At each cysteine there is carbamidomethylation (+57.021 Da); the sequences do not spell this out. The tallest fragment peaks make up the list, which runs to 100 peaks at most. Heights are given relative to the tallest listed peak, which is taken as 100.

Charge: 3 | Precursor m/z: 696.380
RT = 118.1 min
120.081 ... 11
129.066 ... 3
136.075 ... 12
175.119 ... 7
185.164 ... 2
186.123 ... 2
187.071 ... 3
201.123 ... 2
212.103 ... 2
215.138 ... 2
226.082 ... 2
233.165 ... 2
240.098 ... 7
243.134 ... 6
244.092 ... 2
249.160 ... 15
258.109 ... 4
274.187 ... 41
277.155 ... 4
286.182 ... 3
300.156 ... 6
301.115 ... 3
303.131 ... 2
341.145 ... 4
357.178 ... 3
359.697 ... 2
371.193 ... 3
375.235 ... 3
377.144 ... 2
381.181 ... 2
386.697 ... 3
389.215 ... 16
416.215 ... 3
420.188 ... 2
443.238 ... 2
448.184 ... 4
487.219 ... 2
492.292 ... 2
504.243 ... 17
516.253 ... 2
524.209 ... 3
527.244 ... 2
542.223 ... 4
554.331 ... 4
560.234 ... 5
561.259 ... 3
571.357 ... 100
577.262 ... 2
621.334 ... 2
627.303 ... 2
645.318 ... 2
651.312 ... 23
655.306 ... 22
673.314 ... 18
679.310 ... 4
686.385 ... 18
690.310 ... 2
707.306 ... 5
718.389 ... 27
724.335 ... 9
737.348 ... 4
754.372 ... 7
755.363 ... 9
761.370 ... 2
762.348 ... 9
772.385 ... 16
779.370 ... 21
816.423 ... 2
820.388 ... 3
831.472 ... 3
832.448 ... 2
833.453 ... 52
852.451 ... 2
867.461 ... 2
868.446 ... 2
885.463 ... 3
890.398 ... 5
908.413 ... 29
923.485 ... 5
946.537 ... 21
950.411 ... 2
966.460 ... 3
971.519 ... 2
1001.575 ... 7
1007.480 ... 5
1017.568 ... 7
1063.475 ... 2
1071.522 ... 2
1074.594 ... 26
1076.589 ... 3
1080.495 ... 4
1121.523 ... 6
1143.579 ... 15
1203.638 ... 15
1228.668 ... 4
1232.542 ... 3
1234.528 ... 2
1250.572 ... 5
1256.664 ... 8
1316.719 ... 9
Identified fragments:
| m/z | ion |
|---|---|
| 175.119 | y1 |
| 492.292 | y4 |
| 621.334 | y5 |
| 718.389 | y6 |
| 359.697 | y6++ |
| 831.472 | y7 |
| 1001.575 | y9 |
| 852.451 | b7 |
| 923.485 | b8 |
| 1143.579 | b10 |
| 1256.664 | b11 |
| 1228.668 | a11 |
| 120.081 | imm. F |
| 136.075 | imm. Y |
Peptide: IRPEDLQAYGLIPEFIGR (confidence 90%)
Chemical formula: C96H151N25O27
Cleavages seen: 9 of 17
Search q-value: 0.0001
From protein: ATP-dependent Clp protease ATP-binding subunit ClpX (clpX, P63789)
Location: 284-301
Precursor neutral mass: 2086.118 Da

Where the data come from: The sample material stems from Staphylococcus aureus. Proteins were subjected to digestion with trypsin. MS used: Orbitrap Fusion Lumos.